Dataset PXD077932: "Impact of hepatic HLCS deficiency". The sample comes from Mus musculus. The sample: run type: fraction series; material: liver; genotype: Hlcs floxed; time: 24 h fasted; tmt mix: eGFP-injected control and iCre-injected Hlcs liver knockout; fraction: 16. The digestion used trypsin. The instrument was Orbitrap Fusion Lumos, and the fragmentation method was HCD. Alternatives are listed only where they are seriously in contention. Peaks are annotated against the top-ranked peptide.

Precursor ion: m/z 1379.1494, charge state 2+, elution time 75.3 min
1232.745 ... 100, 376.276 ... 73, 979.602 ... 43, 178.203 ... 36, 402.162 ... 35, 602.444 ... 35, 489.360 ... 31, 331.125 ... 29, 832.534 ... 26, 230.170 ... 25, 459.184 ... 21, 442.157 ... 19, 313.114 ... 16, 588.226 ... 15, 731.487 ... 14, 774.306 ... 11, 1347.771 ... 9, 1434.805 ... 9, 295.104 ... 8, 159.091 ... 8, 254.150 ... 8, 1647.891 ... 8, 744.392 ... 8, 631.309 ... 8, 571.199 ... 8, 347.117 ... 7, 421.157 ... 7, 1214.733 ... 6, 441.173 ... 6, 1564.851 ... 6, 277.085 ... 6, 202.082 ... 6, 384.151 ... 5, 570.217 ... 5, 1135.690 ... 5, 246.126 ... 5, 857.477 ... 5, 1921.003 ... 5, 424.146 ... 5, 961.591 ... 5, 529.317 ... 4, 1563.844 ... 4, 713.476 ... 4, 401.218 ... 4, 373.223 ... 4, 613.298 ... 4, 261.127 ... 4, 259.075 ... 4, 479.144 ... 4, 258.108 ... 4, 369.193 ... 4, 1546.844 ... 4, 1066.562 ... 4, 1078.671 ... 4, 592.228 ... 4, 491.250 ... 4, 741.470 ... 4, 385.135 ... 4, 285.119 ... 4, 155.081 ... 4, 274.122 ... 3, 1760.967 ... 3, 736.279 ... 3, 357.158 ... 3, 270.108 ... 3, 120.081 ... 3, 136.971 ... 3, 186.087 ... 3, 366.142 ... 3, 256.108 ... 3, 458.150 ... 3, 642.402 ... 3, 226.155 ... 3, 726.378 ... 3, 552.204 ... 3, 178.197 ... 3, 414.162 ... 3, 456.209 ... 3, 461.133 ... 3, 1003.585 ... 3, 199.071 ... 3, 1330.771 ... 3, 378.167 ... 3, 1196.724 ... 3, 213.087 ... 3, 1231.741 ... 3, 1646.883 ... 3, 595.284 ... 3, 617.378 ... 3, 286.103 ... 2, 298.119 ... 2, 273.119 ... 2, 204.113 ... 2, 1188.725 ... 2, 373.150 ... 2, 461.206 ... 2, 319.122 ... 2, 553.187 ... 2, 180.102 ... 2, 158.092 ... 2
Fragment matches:
376.276	y1+
489.360	y2+
602.444	y3+
731.487	y4+
832.534	y5+
979.602	y6+
1078.671	y7+
1135.690	y8+
1232.745	y9+
1347.771	y10+
1434.805	y11+
1563.844	y12+
331.125	b3+
402.162	b4+
459.184	b5+
588.226	b6+
774.306	b7+
713.476	y4-H2O+
961.591	y6-H2O+
1214.733	y9-H2O+
1646.883	y13-CH4SO+
199.071	b2-H2O+
313.114	b3-H2O+
384.151	b4-H2O+
385.135	b4-NH3+
441.173	b5-H2O+
442.157	b5-NH3+
570.217	b6-H2O+
571.199	b6-NH3+
155.081	internal-PG
158.092	internal-NA-CO
186.087	internal-NA
202.082	internal-SN
213.087	internal-DP
246.126	internal-C(cam)L-CO
254.150	internal-PGV
258.108	internal-AGE
259.075	internal-M(ox)E-H2O
261.127	internal-LM(ox)
270.108	internal-DPG
273.119	internal-SNA
274.122	internal-C(cam)L
277.085	internal-M(ox)E
319.122	internal-WC(cam)-CO
347.117	internal-WC(cam)
373.150	internal-GEW
378.167	internal-FTE
401.218	internal-PGVF
421.157	internal-C(cam)LM(ox)
479.144	internal-M(ox)ESD
491.250	internal-FTEL
631.309	internal-PGVFTE
120.081	immonium F
159.091	immonium W
230.170	cleaved tag
1564.851	y12+ M+1
First choice: (ac)-SSNAGEWC(cam)LM(ox)ESDPGVFTELIK(tmt) - 0.99
Modifications: acetylation on the N-terminus, carbamidomethylation on C8, oxidation on M10 and a TMT 6/10/11-plex tag on K22
Precursor mass error: -1.2 ppm
Explained intensity: 78%
Species: Mus musculus
Measured neutral mass: 2756.284 Da
Order not fixed by the main ion series: S1-N3, C8-M10